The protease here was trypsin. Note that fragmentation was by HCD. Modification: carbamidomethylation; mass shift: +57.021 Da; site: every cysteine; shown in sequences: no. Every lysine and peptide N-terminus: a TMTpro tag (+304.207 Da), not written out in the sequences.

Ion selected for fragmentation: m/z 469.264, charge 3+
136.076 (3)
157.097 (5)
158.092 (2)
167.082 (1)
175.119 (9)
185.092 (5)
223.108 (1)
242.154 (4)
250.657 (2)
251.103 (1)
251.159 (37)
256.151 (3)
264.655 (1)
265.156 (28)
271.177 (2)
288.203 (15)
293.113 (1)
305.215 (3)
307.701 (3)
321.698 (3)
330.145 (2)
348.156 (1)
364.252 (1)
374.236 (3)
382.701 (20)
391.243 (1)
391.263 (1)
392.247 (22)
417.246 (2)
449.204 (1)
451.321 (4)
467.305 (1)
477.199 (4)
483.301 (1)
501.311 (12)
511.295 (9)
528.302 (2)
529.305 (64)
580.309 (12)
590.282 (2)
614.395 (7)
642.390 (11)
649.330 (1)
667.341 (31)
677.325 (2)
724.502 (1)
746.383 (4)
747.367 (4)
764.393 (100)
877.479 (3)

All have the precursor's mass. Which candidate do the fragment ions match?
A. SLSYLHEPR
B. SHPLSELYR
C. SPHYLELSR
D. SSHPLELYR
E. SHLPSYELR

SHLPSYELR, labeled E.

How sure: 99%
What each peak is:
175.119	y1
288.203	y2
417.246	y3
580.309	y4
667.341	y5
764.393	y6
382.701	y6^2
877.479	y7
392.247	b1
529.305	b2
265.156	b2^2
642.390	b3
321.698	b3^2
158.092	y1-NH3
271.177	y2-NH3
649.330	y5-H2O
746.383	y6-H2O
747.367	y6-NH3
511.295	b2-H2O
256.151	b2-H2O^2
364.252	a1
501.311	a2
614.395	a3
157.097	internal PS-CO
167.082	internal PS-H2O
185.092	internal PS
223.108	internal SY-CO
251.103	internal SY
293.113	internal YE
330.145	internal PSY-H2O
348.156	internal PSY
477.199	internal PSYE
590.282	internal PSYEL
136.076	imm. Y
305.215	whole tag